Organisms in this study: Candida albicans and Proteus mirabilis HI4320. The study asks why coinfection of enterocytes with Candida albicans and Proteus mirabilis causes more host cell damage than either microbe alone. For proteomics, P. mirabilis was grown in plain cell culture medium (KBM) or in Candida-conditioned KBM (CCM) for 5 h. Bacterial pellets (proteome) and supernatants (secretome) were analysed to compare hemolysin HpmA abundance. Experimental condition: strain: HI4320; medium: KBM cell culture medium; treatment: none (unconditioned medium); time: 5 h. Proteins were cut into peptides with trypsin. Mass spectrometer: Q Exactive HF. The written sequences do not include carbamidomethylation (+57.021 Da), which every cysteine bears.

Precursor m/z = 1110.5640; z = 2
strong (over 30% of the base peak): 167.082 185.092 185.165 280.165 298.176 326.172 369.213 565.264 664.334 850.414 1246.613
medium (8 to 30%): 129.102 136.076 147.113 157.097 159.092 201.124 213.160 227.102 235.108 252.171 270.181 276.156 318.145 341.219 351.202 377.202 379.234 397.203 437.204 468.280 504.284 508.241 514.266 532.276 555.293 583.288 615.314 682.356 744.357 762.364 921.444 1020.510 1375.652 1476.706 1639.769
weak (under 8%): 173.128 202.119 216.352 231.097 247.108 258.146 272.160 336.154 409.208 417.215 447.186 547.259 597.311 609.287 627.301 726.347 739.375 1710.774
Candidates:
* VIPSIAYTEPEVAWVGMTEK [99%]
Modified residues: none
Share of listed intensity explained: 64%
Bond coverage: 14 of 19
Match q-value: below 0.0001
From protein: Dihydrolipoyl dehydrogenase (lpdA, B4F0Y6)
Measured neutral mass: 2219.113 Da
Peak assignments: 129.102 is y1-H2O, 136.076 is imm Y, 147.113 is y1, 159.092 is imm W, 185.165 is a2, 213.160 is b2, 258.146 is y2-H2O, 272.160 is internal SIA, 276.156 is y2, 280.165 is internal IPS-H2O, 298.176 is internal IPS, 318.145 is internal AYT-H2O, 326.172 is internal PEV, 336.154 is internal AYT, 369.213 is internal PSIA, 377.202 is y3, 379.234 is b4-H2O, 508.241 is y4, 532.276 is internal PSIAY, 547.259 is y5-H2O, 565.264 is y5, 583.288 is internal PEVAW, 664.334 is y6, 682.356 is internal PEVAWV, 850.414 is y7, 921.444 is y8, 1020.510 is y9, 1246.613 is y11, 1375.652 is y12, 1476.706 is y13, 1639.769 is y14